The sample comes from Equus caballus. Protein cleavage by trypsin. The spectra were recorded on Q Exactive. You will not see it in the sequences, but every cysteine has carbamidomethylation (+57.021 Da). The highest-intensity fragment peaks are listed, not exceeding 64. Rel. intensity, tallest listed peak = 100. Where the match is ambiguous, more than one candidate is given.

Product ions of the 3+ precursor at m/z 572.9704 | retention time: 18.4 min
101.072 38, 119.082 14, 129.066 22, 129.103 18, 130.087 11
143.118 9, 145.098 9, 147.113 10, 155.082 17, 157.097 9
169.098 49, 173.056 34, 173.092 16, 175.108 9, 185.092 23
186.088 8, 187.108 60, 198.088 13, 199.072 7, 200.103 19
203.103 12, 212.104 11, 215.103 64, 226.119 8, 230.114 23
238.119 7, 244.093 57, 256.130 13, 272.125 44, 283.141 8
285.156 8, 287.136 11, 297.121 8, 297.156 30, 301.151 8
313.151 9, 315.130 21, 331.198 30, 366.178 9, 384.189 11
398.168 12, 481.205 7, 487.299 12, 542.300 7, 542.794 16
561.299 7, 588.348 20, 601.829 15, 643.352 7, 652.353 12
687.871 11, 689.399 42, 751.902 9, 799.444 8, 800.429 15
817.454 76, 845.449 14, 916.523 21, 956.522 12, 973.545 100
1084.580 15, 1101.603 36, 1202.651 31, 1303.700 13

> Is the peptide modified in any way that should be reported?
Yes, record deamidation on N2.

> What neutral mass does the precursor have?
From (m/z − 1.00728) × 3 we get 1715.889 Da.

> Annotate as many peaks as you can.
147.113 → y(1) +K
331.198 → y(3) +PS
487.299 → y(4) +R
588.348 → y(5) +T
689.399 → y(6) +T
817.454 → y(7) +Q
916.523 → y(8) +V
973.545 → y(9) +G
1101.603 → y(10) +Q
1202.651 → y(11) +T
601.829 → y(11)^2
1303.700 → y(12) +T
652.353 → y(12)^2
687.871 → y(13)^2 +A
751.902 → y(15)^2 +GA
215.103 → b(2) +VN[Deamidated]
272.125 → b(3) +G
129.103 → y(1)-H2O
130.087 → y(1)-NH3
157.097 → y(3)-H2O^2
799.444 → y(7)-H2O
800.429 → y(7)-NH3
956.522 → y(9)-NH3
1084.580 → y(10)-NH3
542.300 → y(10)-H2O^2
542.794 → y(10)-NH3^2
643.352 → y(12)-H2O^2
187.108 → a(2)
129.066 → internal GA
145.098 → internal AT-CO
155.082 → internal AT-H2O
173.056 → internal N[Deamidated]G
173.092 → internal AT
175.108 → internal TT-CO
185.092 → internal PS
186.088 → internal QG
200.103 → internal GAA
203.103 → internal TT
212.104 → internal TQ-H2O
230.114 → internal TQ
244.093 → internal N[Deamidated]GA
285.156 → internal QGV
287.136 → internal TQG
301.151 → internal GAAT
315.130 → internal N[Deamidated]GAA
101.072 → immonium Q

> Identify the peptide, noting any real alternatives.
VN[Deamidated]GAATTQGVQTTRPSK
Assignment confidence: good, 95%